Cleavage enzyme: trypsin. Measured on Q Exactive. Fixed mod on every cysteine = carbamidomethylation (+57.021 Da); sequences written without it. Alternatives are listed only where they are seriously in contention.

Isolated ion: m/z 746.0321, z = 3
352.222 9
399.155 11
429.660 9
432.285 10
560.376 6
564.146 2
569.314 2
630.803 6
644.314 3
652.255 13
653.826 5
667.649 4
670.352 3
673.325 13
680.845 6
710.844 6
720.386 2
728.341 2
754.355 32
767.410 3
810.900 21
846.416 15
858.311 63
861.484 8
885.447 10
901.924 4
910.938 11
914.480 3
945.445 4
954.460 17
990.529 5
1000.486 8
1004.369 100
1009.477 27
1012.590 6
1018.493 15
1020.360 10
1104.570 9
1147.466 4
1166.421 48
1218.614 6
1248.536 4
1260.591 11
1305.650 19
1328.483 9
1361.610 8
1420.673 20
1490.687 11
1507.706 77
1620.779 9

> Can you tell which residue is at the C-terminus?
K = lysine.

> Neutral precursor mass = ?
The calculation (m/z − 1.00728) × 3 returns 2235.074 Da.

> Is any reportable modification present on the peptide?
No, nothing to report.

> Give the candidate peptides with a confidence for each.
TVQSEAISDSNNEDWKATLK
Certainty: 99%

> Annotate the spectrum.
y4: 432.285
y5: 560.376
y11-H2O^2+: 644.314
y12^2+: 710.844
y13^2+: 754.355
y14^2+: 810.900
y15^2+: 846.416
y7: 861.484
y16-H2O^2+: 901.924
y16^2+: 910.938
y17-H2O^2+: 945.445
y17^2+: 954.460
y8: 990.529
y18-H2O^2+: 1009.477
y18^2+: 1018.493
y9: 1104.570
y10: 1218.614
y11: 1305.650
y12: 1420.673
y13-NH3: 1490.687
y13: 1507.706
y14: 1620.779

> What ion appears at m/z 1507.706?
Ion: y13. m/z: 1507.706. Corresponds to the last 13 residues (SDSNNEDWKATLK), charge 1+.